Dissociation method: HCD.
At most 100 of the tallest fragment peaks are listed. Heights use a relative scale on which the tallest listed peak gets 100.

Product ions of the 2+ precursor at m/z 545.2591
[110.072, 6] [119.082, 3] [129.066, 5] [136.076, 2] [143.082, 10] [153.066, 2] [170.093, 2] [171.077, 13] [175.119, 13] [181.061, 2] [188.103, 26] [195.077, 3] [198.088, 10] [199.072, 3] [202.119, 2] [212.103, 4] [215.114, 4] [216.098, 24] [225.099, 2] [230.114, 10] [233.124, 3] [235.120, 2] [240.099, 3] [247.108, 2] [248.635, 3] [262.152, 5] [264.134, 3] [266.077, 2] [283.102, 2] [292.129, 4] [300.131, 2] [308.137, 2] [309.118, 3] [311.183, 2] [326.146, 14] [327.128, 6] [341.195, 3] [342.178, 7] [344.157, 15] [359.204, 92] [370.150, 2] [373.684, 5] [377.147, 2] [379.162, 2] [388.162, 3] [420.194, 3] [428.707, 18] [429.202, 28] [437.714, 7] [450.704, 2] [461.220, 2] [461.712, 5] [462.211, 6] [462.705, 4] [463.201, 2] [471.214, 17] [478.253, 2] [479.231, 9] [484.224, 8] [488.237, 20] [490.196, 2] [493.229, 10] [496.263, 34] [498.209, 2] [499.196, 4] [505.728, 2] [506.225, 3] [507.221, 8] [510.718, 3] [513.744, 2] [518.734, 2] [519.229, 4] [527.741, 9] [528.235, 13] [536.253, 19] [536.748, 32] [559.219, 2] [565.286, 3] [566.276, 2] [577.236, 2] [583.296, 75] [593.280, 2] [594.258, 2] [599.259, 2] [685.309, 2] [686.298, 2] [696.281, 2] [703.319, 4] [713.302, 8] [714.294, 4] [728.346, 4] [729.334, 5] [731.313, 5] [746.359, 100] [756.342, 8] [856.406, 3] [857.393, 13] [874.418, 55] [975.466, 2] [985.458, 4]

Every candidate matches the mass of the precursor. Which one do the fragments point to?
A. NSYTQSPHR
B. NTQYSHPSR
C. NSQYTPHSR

The answer is B. Matches among the b and y ions: 6 for A, 17 for B and 7 for C.

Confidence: 99%
Fragment ions: {"110.072": "imm(H)", "136.076": "imm(Y)", "175.119": "y1", "188.103": "a2", "198.088": "b2-H2O", "199.072": "b2-NH3", "202.119": "int TQ-CO", "212.103": "int TQ-H2O", "216.098": "b2", "225.099": "int SH", "230.114": "int TQ", "235.120": "int HP", "248.635": "y4^2", "262.152": "y2", "264.134": "int QY-CO", "292.129": "int QY", "326.146": "b3-H2O", "327.128": "b3-NH3", "341.195": "y3-H2O", "342.178": "y3-NH3", "344.157": "b3", "359.204": "y3", "370.150": "int YSH-H2O", "373.684": "y6^2", "379.162": "int QYS", "388.162": "int YSH", "428.707": "y7-H2O^2", "429.202": "y7-NH3^2", "437.714": "y7^2", "478.253": "y4-H2O", "488.237": "y8^2", "490.196": "b4-NH3", "496.263": "y4", "507.221": "b4", "536.253": "parent-H2O^2", "536.748": "parent-NH3^2", "565.286": "y5-H2O", "583.296": "y5", "594.258": "b5", "703.319": "a6", "713.302": "b6-H2O", "728.346": "y6-H2O", "729.334": "y6-NH3", "731.313": "b6", "746.359": "y6", "856.406": "y7-H2O", "857.393": "y7-NH3", "874.418": "y7", "975.466": "y8"}